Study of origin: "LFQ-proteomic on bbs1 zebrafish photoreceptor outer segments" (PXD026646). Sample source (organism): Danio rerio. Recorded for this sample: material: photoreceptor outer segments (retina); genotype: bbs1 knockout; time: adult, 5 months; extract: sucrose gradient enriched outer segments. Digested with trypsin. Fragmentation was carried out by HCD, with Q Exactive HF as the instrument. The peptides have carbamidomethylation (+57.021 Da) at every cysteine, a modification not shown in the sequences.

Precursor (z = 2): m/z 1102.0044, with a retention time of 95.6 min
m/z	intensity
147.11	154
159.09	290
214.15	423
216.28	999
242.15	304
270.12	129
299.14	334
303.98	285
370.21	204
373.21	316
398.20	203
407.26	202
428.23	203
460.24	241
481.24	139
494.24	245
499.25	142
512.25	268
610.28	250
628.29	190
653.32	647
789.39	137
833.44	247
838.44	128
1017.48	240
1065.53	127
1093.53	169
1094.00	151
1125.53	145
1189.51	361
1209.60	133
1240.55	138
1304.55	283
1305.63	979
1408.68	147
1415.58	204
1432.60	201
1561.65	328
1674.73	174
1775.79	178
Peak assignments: y1 +K = 147.11, y3 +FL = 407.26, y8 = 1017.48, y10 +GD = 1189.51, y11 +D = 1304.55, y12 +Q = 1432.60, y13 +E = 1561.65, y14 +L = 1674.73, y15 +T = 1775.79, b2 +QI = 242.15, b3 +W = 428.23, y10-CH4SO = 1125.53, y11-CH4SO = 1240.55, y12-NH3 = 1415.58, b4-NH3 = 512.25, a2 = 214.15, Imm-W = 159.09
Sequences that fit:
#1 QIWTLEQDGDDSNM[+15.9949]FFLK: confident
Elemental formula: C98H143N23O33S
Theoretical neutral mass: 2201.9939 Da
Precursor error: +0.1 ppm
Cleavages seen: 10 of 17
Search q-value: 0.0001
Residues whose order the peaks leave open: Q1-I2, G9-D10, D11-F15, F16-L17